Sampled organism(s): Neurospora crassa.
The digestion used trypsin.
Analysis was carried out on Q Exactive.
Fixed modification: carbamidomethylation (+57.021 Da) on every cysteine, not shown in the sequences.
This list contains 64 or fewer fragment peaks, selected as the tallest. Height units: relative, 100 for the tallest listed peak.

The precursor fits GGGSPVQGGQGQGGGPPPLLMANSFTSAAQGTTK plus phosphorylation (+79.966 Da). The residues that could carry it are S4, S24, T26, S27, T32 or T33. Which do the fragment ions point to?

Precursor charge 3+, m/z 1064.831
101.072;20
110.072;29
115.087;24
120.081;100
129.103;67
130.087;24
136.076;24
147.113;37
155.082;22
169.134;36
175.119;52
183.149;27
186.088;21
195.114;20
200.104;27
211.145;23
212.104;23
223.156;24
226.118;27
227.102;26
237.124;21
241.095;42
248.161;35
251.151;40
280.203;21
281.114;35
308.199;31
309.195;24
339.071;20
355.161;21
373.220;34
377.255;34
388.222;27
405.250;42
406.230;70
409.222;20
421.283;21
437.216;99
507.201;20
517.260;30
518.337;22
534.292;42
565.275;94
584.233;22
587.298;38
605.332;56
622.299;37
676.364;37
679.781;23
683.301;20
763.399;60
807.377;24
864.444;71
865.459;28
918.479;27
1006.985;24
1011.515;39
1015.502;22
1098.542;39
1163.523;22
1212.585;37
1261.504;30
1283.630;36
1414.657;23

The signal assigned to y11 at 1098.542, y12 at 1212.585 and y13 at 1283.630 is compatible with S4 and not with S24. Agreement with y9 at 864.444, y10 at 1011.515 and y11 at 1098.542 is found for S4 but not for T26. There is a fit between y8 at 763.399, y9 at 864.444 and y10 at 1011.515 and S4, and none between y8 at 763.399, y9 at 864.444 and y10 at 1011.515 and S27. GGGS[Phospho]PVQGGQGQGGGPPPLLMANSFTSAAQGTTK, with S4 as the site.

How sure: near certain
Identified fragments: 101.072 imm Q | 120.081 imm F | 129.103 y1-H2O | 130.087 y1-NH3 | 147.113 y1 | 155.082 internal GP | 183.149 internal PL-CO | 186.088 internal QG | 195.114 internal PP | 200.104 internal AQ | 211.145 internal PL | 212.104 internal GGP | 241.095 b4-H3PO4 | 248.161 y2 | 308.199 internal PPL | 339.071 b4 | 388.222 y4-H2O | 405.250 internal PPPL | 406.230 y4 | 421.283 internal PPLL | 437.216 b6-H3PO4 | 517.260 y5-NH3 | 518.337 internal PPPLL | 534.292 y5 | 565.275 b7-H3PO4 | 605.332 y6 | 622.299 b8-H3PO4 | 676.364 y7 | 763.399 y8 | 807.377 b10-H3PO4 | 864.444 y9 | 1011.515 y10 | 1098.542 y11 | 1163.523 b15-H3PO4 | 1212.585 y12 | 1261.504 b15 | 1283.630 y13 | 1414.657 y14